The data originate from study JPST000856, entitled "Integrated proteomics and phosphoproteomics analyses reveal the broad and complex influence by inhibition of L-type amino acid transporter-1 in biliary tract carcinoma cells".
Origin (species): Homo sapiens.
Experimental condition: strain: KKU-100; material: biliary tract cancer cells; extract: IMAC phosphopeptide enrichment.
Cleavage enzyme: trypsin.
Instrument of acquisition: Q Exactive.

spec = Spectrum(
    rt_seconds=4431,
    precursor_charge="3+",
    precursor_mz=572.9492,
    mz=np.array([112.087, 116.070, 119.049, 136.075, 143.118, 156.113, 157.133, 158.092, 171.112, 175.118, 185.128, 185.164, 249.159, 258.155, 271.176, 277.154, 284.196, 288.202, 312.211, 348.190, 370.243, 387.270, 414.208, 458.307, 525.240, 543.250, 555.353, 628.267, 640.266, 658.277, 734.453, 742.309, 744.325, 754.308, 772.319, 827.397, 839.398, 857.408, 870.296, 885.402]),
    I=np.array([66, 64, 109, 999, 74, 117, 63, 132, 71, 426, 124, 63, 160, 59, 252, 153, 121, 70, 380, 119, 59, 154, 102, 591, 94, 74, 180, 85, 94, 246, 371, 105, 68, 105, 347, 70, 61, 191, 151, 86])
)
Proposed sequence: (tmt)-K(tmt)M(ox)LT(ph)Y(ph)DRR
Assignment confidence: fairly confident
Molecular formula: C62[13C]8H121N17[15N]2O24P2S; Calculated monoisotopic mass: 1715.8237 Da; Share of listed intensity explained: 38%; Cleavages seen: 3 of 7; Neutral mass: 1715.826 Da
Ion assignments:
175.12  y1 +R
870.30  y5
734.45  b2 +(tmt)-K(tmt)M(ox)
158.09  y1-17
772.32  y5-98
885.40  y6-98
112.09  R-17 immonium
136.08  Y immonium